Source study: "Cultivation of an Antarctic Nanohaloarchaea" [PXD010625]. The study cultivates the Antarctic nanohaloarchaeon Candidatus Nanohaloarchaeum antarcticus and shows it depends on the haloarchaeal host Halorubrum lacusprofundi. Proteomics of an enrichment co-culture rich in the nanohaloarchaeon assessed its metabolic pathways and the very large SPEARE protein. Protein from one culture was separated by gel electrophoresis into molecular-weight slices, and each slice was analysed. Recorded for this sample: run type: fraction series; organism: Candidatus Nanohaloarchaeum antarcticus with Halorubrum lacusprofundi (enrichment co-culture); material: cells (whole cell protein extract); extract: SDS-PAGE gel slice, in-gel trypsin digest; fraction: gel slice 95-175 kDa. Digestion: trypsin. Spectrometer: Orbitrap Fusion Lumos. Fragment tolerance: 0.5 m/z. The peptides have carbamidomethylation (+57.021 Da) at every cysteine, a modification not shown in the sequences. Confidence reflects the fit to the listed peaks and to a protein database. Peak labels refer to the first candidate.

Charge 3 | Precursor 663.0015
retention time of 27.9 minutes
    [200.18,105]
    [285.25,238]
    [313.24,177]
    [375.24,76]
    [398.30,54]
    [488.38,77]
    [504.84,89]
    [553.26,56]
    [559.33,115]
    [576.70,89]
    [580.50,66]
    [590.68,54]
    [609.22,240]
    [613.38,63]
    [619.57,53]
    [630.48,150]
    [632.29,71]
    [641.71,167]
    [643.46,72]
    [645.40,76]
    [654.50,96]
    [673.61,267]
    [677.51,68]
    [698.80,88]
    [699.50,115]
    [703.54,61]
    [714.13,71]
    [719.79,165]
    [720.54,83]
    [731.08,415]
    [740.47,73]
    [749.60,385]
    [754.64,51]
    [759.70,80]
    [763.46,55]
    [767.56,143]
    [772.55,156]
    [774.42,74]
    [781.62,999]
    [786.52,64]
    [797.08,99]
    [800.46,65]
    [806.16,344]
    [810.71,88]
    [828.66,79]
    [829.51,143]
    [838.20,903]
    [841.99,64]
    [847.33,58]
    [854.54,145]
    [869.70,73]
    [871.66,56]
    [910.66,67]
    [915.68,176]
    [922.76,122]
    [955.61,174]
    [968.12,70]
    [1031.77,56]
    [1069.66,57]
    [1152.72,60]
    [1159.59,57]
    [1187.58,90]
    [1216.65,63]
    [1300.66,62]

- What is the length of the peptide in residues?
  Its length is 20 residues.

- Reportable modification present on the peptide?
  Yes; oxidation on M11.

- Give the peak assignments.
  {"375.24": "y3", "488.38": "y4", "559.33": "y5", "630.48": "y6", "767.56": "y7", "854.54": "y8", "955.61": "y9", "1159.59": "y11", "580.50": "y11 2+", "1216.65": "y12", "609.22": "y12 2+", "673.61": "y13 2+", "731.08": "y14 2+", "781.62": "y15 2+", "838.20": "y16 2+", "200.18": "b3", "313.24": "b4", "613.38": "y6-NH3", "749.60": "y7-H2O", "772.55": "y15-H2O 2+", "285.25": "a4", "398.30": "a5", "800.46": "a9"}

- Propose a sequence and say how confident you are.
  AAGIITDEGGM(ox)TSHAAIISR
Match probability: 0.99